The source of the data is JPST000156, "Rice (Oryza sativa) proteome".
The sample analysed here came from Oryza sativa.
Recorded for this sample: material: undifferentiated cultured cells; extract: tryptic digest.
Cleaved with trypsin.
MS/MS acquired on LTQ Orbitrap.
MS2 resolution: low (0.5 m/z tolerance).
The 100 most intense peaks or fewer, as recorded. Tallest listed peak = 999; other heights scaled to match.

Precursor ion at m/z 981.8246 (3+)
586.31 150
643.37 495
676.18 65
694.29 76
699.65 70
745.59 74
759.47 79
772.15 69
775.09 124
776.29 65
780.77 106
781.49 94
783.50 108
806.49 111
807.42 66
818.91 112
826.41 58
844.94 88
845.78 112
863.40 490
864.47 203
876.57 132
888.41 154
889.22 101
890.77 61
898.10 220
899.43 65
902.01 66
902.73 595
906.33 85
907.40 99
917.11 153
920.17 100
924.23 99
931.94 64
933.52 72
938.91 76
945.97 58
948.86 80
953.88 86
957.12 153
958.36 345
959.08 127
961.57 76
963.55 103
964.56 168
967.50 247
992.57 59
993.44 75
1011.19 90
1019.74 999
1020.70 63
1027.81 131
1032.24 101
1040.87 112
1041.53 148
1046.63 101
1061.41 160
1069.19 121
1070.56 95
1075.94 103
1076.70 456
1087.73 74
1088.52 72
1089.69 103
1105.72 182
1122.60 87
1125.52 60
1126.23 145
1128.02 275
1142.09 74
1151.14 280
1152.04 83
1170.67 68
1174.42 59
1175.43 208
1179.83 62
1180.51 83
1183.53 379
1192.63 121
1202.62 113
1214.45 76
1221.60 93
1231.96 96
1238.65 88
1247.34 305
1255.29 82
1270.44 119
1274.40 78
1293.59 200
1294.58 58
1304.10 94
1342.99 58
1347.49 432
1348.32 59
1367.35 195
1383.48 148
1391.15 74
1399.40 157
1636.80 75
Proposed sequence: SYSLQDVISFDKPGITSIEGYGPDNLK
Probability: 99%
Molecular formula: C132H203N31O45
Bond coverage: 18 of 26
Measured neutral mass: 2942.452 Da
Peaks accounted for: 586.31 is y5, 643.37 is y6, 806.49 is y7, 863.40 is y8, 992.57 is y9, 1192.63 is y11, 1293.59 is y12, 844.94 is y16(2+), 902.73 is y17(2+), 1019.74 is y19(2+), 1075.94 is y20(2+), 1125.52 is y21(2+), 1183.53 is y22(2+), 1247.34 is y23(2+), 1347.49 is y25(2+), 694.29 is b6, 993.44 is b9, 876.57 is b16(2+), 920.17 is b17(2+), 1151.14 is b21(2+), 1399.40 is b26(2+), 888.41 is b8-H2O, 1142.09 is b21-H2O(2+), 1170.67 is b22-H2O(2+), 807.42 is y7+i, 864.47 is y8+i, 889.22 is b8-H2O+i, 1294.58 is y12+i